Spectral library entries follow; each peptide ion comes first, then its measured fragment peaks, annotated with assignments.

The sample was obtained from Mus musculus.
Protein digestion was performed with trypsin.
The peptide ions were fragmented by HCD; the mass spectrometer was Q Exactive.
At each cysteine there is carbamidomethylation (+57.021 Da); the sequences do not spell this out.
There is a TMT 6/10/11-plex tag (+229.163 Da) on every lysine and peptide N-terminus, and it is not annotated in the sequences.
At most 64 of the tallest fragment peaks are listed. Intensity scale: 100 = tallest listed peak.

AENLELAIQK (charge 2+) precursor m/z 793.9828
100.097|2
100.104|2
101.071|2 <Q immonium>
110.072|4
120.081|2
136.076|2
157.133|2
173.150|4
175.119|3
175.156|3
176.160|6
186.153|4
188.160|12
228.134|2 <internal-NL>
229.166|2
230.170|100 <intact tag>
240.098|2
243.134|3 <internal-LE>
248.181|23
273.212|12 <a1>
301.208|18 <b1>
313.244|3
367.271|2
376.276|37 <y1>
402.255|9 <a2>
430.250|21 <b2>
447.277|2
465.806|3
486.325|3 <y2-H2O>
487.307|12 <y2-NH3>
495.823|2
504.335|23 <y2>
516.299|4 <a3>
529.837|2
544.293|24 <b3>
551.340|2
560.346|2
593.864|3
615.870|2
617.420|14 <y3>
629.382|10 <a4>
657.378|13 <b4>
688.456|14 <y4>
688.913|2
758.424|10 <a5>
771.415|2
785.472|3 <p-NH3++>
786.419|30 <b5>
801.540|10 <y5>
871.508|2 <a6>
899.504|18 <b6>
930.585|5 <y6>
970.542|20 <b7>
1043.670|2 <y7>
1083.626|6 <b8>
1157.715|2 <y8>
1211.686|2 <b9>
1212.698|2 <b9 13C>
1287.762|2
1358.799|2
1412.802|2
1413.806|2
1429.827|6
1430.829|6
Confidence: 0.99

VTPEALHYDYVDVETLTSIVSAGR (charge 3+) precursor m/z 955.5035
110.072|100 <H immonium>
115.087|2
120.081|9
136.076|22 <Y immonium>
155.082|3
158.093|3 <y1-NH3>
175.119|7 <y1>
183.149|7
187.108|3 <internal-VS>
188.160|2
211.144|3
215.114|3 <y2-NH3>
227.103|3 <internal-PE>
230.170|38 <intact tag>
251.150|4 <internal-LH>
273.135|5 <internal-HY-CO>
279.098|4 <internal-YD>
301.130|8 <internal-HY>
301.244|7 <a1>
329.239|15 <b1>
343.255|7
344.133|3
364.214|3
376.276|16
386.260|4
390.210|5 <y4>
398.146|10
416.157|9 <internal-HYD>
430.287|22 <b2>
442.323|7
447.313|9
475.287|5
489.284|26
541.392|4
546.382|4
570.817|5 <b8++>
571.318|7 <b8++ 13C>
586.413|7
602.363|3 <y6>
628.331|40 <b9++>
628.386|4 <a4>
656.383|23 <b4>
684.450|5
689.395|6 <y7>
695.864|6
699.424|7 <a5>
699.498|6
709.862|5 <b10++>
710.363|6 <b10++ 13C>
727.419|45 <b5>
759.899|3
790.442|8 <y8>
812.509|8 <a6>
816.910|8 <b12++>
817.411|11 <b12++ 13C>
840.504|57 <b6>
903.526|6 <y9>
911.575|4
977.568|3 <b7>
999.596|3
1004.574|8 <y10>
1133.617|7 <y11>
1232.685|6 <y12>
1347.710|7 <y13>
Confidence: 0.99

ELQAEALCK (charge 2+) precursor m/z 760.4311
100.097|2
102.055|3 <E immonium>
110.072|13
136.076|12
173.150|4
175.119|6
175.157|4
176.160|6
179.082|3
186.077|2
186.153|5
188.160|10
207.077|3
229.167|3
230.171|100 <intact tag>
232.141|3
242.150|3 <internal-LQ>
248.181|4
278.114|2
329.171|3
330.705|2
331.218|25 <a1>
332.176|3
345.198|5
359.213|56 <b1>
376.276|42 <y1>
378.172|2
393.141|5
430.287|2
436.147|3
444.303|10 <a2>
472.298|26 <b2>
489.325|5
490.263|2
523.346|14
536.307|26 <y2>
572.362|6 <a3>
600.357|34 <b3>
643.401|3 <a4>
649.391|13 <y3>
660.402|4
671.393|16 <b4>
720.428|18 <y4>
751.923|3 <p-NH3++>
771.435|2
772.442|5 <a5>
800.436|23 <b5>
831.460|2 <y5-H2O>
849.471|10 <y5>
871.474|22 <b6>
920.509|15 <y6>
974.527|3
984.557|8 <b7>
1030.551|3 <y7-H2O>
1031.547|4 <y7-NH3>
1048.568|5 <y7>
1144.592|2 <b8>
1161.650|5 <y8>
1290.691|3
1345.707|2
1347.703|2
1361.736|6
1362.734|14
1363.734|15
Confidence: 0.99